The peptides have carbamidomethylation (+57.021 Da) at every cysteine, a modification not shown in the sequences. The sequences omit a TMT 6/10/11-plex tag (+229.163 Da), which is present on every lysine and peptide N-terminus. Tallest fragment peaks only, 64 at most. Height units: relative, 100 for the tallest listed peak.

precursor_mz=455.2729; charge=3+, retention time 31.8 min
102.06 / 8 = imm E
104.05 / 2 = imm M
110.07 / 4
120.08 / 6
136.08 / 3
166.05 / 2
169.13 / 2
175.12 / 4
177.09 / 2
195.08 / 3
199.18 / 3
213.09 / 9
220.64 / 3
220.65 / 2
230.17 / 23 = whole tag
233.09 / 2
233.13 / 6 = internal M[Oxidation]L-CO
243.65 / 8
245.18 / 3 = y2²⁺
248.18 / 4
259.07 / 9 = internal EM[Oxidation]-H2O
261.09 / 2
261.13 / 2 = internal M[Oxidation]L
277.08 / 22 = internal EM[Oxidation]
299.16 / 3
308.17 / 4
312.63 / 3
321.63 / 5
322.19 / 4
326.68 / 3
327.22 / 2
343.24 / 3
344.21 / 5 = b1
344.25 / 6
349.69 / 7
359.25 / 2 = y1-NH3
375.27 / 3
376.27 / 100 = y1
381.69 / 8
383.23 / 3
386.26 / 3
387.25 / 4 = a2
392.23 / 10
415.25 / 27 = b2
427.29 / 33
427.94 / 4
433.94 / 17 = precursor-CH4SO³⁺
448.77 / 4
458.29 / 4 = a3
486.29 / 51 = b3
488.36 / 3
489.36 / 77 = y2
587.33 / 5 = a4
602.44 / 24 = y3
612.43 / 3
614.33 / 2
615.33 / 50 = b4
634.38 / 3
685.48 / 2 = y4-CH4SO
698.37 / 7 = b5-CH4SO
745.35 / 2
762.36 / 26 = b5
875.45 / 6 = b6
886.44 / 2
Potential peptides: {"NAAEM[Oxidation]LLK": "99%"}
PTMs: oxidation on M5; Chemical formula: C54[13C]8H108N12[15N]2O17S; Explained intensity: 73%; Bond coverage: 7 of 7; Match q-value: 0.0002; Protein: ABC transporter substrate-binding protein (DQK91_13695, A0A6P1ZF97); Location: 45-52; Organism: Oceanidesulfovibrio marinus; Measured neutral mass: 1362.797 Da; Order not fixed by the main ion series: none

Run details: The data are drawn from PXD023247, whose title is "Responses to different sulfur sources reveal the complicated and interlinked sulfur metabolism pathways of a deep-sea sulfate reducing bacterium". Taxonomy: Oceanidesulfovibrio marinus. Conditions of this sample: run type: fraction series; strain: CS1; material: cells. Digest: trypsin. Note that the data were acquired on Q Exactive Plus with HCD fragmentation.